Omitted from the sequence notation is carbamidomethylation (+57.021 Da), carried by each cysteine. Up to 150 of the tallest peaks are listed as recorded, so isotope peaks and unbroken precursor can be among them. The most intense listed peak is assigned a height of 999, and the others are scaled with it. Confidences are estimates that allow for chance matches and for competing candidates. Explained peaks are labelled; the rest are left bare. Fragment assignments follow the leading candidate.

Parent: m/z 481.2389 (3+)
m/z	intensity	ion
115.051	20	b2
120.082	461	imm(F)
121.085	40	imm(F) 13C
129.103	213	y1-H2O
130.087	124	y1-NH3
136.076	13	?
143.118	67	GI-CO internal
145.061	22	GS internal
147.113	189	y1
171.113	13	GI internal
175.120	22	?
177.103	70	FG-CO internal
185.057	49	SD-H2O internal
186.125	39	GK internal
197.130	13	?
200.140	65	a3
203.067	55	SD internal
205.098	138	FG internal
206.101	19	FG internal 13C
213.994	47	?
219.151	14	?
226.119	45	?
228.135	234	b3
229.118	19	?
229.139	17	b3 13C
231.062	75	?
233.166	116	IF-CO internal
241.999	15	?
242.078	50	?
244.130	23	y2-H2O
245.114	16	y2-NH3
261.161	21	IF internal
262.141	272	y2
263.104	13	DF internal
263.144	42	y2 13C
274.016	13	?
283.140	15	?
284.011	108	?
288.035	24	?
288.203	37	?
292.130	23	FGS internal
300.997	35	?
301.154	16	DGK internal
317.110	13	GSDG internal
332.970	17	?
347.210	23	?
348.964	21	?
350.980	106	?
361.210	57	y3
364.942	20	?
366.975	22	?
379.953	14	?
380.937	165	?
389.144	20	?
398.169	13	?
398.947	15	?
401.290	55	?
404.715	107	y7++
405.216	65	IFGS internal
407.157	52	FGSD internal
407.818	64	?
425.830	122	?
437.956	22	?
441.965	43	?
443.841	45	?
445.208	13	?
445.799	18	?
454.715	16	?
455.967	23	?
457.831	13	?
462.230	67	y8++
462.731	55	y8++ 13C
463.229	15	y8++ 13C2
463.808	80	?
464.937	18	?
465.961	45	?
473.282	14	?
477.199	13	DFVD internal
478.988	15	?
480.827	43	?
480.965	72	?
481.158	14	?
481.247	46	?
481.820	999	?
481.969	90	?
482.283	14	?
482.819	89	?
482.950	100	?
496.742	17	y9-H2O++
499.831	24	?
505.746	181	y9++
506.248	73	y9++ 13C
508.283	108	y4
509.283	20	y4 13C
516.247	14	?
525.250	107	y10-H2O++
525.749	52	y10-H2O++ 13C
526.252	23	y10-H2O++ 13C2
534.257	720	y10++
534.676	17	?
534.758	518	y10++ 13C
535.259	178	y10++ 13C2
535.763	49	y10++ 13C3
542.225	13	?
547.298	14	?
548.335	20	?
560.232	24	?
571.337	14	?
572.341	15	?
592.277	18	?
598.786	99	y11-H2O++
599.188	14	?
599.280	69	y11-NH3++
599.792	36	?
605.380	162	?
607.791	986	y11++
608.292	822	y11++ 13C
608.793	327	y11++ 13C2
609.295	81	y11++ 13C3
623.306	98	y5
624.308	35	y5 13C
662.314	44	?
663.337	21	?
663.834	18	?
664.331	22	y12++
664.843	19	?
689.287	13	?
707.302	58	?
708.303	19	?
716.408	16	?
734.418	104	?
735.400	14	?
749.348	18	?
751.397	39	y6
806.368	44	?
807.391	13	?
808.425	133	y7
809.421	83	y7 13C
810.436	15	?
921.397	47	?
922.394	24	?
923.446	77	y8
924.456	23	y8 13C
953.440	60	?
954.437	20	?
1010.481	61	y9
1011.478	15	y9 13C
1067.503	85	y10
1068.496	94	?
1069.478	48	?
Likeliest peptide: GGIFGSDGKDFVDK
Certainty: very strong
Calculated mass: 1440.6885 Da; Bond coverage: 12 of 13; Protein match: HSPB1-associated protein 1 (HSPBAP1, Q96EW2); Residues: 407-420; Species: Homo sapiens; Measured neutral mass: 1440.695 Da

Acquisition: Source organism: Homo sapiens. Peptides were generated by digestion with trypsin. The fragments were produced by HCD.